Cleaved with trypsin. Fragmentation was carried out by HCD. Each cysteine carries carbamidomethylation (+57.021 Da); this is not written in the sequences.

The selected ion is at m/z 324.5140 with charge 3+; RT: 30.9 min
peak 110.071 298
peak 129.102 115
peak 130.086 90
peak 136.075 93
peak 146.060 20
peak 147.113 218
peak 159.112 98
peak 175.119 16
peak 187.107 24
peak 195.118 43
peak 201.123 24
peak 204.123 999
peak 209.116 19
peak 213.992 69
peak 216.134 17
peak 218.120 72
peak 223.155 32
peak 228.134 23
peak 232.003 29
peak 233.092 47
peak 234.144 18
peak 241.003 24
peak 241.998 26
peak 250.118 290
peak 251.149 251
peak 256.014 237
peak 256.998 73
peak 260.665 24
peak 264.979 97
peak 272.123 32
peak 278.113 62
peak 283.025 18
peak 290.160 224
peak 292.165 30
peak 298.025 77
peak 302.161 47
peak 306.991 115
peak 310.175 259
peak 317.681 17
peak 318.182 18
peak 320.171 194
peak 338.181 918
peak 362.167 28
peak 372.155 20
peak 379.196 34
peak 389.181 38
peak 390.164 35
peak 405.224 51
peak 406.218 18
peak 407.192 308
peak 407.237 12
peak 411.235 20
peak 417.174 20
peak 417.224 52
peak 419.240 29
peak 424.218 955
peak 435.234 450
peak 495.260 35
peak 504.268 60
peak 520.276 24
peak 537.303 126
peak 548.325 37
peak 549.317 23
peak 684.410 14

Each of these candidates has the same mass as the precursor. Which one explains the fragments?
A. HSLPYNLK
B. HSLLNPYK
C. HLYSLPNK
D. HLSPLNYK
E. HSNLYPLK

D: HLSPLNYK. Matched b and y ions: 6 for A, 5 for B, 2 for C, 9 for D and 2 for E.

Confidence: very strong, 99%
Peak identities:
m/z 147.11: y1
m/z 310.18: y2
m/z 424.22: y3
m/z 537.30: y4
m/z 317.68: y5^2
m/z 251.15: b2
m/z 338.18: b3
m/z 435.23: b4
m/z 218.12: b4^2
m/z 129.10: y1-H2O
m/z 130.09: y1-NH3
m/z 292.17: y2-H2O
m/z 407.19: y3-NH3
m/z 520.28: y4-NH3
m/z 320.17: b3-H2O
m/z 417.22: b4-H2O
m/z 209.12: b4-H2O^2
m/z 223.16: a2
m/z 407.24: a4
m/z 201.12: int LS
m/z 228.13: int LN
m/z 250.12: int NY-CO
m/z 278.11: int NY
m/z 110.07: imm H
m/z 136.08: imm Y